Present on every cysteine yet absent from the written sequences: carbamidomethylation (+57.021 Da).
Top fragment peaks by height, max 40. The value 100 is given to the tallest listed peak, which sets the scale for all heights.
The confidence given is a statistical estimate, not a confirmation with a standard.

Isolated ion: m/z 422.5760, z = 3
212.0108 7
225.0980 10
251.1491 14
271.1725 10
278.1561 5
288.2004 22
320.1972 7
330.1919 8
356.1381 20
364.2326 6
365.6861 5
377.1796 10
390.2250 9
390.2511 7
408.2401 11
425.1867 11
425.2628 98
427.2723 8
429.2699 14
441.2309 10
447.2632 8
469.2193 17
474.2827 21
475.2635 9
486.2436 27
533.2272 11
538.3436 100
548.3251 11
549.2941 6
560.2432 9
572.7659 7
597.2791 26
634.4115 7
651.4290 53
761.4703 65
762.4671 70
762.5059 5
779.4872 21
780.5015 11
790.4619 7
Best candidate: QNMLQLIHLR [99%]
PTMs: none
Formula: C55H96N18O14S
Calculated monoisotopic mass: 1264.7074 Da
Precursor error: -1.0 ppm
Intensity explained: 63%
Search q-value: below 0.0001
From protein: histidine kinase (CCNA_01846, A0A0H3C988)
Order not shown by the fragments: Q1-L4, L9-R10
Marked peaks:
288.2004  y2
425.2628  y3
538.3436  y4
651.4290  y5
779.4872  y6
390.2511  y6^2
271.1725  y2-17
408.2401  y3-17
634.4115  y5-17
762.4671  y6-17
225.0980  b2-18
356.1381  b3-18
469.2193  b4-18
597.2791  b5-18
251.1491  internal IH
364.2326  internal LIH

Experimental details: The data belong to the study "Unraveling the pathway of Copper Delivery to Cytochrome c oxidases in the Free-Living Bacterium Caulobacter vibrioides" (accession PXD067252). The sample under study is from Caulobacter vibrioides NA1000. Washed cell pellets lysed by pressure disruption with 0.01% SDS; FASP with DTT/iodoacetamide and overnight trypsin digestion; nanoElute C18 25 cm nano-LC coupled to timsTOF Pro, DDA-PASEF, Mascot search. Conditions of this sample: strain: NA1000; material: whole cells. Digestion was done with trypsin. The instrument in this experiment was timsTOF Pro.